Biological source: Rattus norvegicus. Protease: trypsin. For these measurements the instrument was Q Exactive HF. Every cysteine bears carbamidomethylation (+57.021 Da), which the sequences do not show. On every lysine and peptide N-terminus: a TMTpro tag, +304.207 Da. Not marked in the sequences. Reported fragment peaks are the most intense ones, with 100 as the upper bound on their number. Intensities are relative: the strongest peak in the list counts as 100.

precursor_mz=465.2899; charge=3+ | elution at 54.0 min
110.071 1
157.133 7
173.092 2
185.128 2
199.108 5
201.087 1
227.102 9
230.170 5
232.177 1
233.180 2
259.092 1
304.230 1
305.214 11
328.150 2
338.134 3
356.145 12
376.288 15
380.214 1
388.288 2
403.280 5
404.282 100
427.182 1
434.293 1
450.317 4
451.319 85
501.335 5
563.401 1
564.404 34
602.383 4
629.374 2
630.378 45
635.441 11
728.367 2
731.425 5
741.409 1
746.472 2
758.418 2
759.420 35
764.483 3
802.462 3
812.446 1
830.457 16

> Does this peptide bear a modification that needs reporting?
None.

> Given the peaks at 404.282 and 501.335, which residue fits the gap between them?
Gap 97.053: proline (P), residue mass 97.053.

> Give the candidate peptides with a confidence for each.
VPEEALK
Estimated confidence: near certain, 99%

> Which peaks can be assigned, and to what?
404.282 -> b1, 451.319 -> y1, 630.378 -> b3, 759.420 -> b4, 564.404 -> y2, 830.457 -> b5, 376.288 -> a1, 356.145 -> internal PEE, 635.441 -> y3, 305.214 -> intact tag, 227.102 -> internal PE, 157.133 -> internal AL-CO, 501.335 -> b2, 731.425 -> a4, 199.108 -> internal PE-CO, 602.383 -> a3, 764.483 -> y4, 802.462 -> a5, 338.134 -> internal PEE-H2O, 746.472 -> y4-H2O, 173.092 -> internal EA-CO, 185.128 -> internal AL, 201.087 -> internal EA, 741.409 -> b4-H2O, 427.182 -> internal PEEA, 812.446 -> b5-H2O, 259.092 -> internal EE, 434.293 -> y1-NH3

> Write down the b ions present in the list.
b1, b2, b3, b4 and b5.